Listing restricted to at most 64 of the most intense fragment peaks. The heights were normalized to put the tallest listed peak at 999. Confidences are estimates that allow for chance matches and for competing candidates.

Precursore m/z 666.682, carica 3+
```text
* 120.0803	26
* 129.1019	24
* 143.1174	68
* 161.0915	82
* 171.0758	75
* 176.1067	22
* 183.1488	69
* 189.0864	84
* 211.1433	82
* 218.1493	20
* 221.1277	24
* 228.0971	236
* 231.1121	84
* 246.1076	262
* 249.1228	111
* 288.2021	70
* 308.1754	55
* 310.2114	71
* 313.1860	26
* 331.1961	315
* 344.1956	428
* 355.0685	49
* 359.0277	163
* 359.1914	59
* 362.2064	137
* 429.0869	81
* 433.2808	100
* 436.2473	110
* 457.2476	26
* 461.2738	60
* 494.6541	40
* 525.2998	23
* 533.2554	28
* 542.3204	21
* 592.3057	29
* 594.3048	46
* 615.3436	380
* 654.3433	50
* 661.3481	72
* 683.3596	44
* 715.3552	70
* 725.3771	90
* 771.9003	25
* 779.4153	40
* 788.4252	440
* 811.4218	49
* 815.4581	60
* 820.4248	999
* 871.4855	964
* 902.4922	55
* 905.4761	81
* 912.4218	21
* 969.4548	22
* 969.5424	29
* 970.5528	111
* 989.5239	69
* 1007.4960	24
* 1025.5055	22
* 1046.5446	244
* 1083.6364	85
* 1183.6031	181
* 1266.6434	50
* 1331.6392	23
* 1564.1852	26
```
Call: TSGIPLVM(+15.99)HGSSSIPTELR
ID confidence: 0.99
Other candidates: none in contention
Mods: oxidation on M8
Chemical formula: C85H144N24O29S
Calculated mass: 1997.0252 Da
Bond coverage: 12 of 18
Taxon: Spironucleus salmonicida
Residues the ladder does not order: T1-S2, V7-M8, S13-I14, P15-E17, L18-R19
Matched peaks:
mz,ion
161.09,a2
171.08,b2-H2O
183.15,internal IP-CO
189.09,b2
211.14,internal IP
228.10,b3-H2O
246.11,b3
288.20,y2
308.18,y5(2+)
310.21,internal PLV
331.20,a4
359.19,b4
457.25,internal PLVM(+15.99)
592.31,y11(2+)
594.30,internal PLVM(+15.99)H
615.34,y5
683.36,y13-CH4SO(2+)
715.36,y13(2+)
771.90,y14(2+)
788.43,y15-CH4SO(2+)
811.42,y15-H2O(2+)
815.46,y7
820.42,y15(2+)
902.49,y8
905.48,y17(2+)
989.52,y9
1046.54,y10
1183.60,y11
1266.64,y12-CH4SO

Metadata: Organism(s): Spironucleus salmonicida. Sample details: extract: native anti-HA co-immunoprecipitation eluate. The protease used was trypsin. The mass spectrometer used for acquisition was Orbitrap Fusion Lumos.